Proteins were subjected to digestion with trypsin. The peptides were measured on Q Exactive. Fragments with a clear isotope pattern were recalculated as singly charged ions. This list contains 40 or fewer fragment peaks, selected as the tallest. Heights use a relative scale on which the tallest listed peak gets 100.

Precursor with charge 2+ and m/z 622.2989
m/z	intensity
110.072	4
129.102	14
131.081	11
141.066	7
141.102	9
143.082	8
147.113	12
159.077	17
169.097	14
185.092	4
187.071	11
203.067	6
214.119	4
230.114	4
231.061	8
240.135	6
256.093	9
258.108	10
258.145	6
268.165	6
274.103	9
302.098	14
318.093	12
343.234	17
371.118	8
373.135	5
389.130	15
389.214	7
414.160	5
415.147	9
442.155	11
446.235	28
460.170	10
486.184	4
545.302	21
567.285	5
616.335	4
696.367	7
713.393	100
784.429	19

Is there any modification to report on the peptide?
No modifications to list.

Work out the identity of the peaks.
147.113 (y1), 389.214 (y3), 446.235 (y4), 545.302 (y5), 616.335 (y6), 713.393 (y7), 784.429 (y8), 159.077 (b2), 274.103 (b3), 389.130 (b4), 460.170 (b5), 129.102 (y1-H2O), 258.145 (y2-NH3), 696.367 (y7-NH3), 141.066 (b2-H2O), 256.093 (b3-H2O), 371.118 (b4-H2O), 442.155 (b5-H2O), 131.081 (a2), 141.102 (internal AP-CO), 143.082 (internal AA), 169.097 (internal AP), 187.071 (internal DA), 203.067 (internal SD), 231.061 (internal DD), 240.135 (internal AAP), 258.108 (internal DAA), 268.165 (internal PAV), 302.098 (internal DDA), 318.093 (internal SDD), 373.135 (internal DDAA), 567.285 (internal PAVGNQ)

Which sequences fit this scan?
ASDDAAPAVGNQK
Estimated confidence: 99%

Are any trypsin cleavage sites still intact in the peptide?
There are none.

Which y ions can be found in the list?
y1, y3, y4, y5, y6, y7 and y8.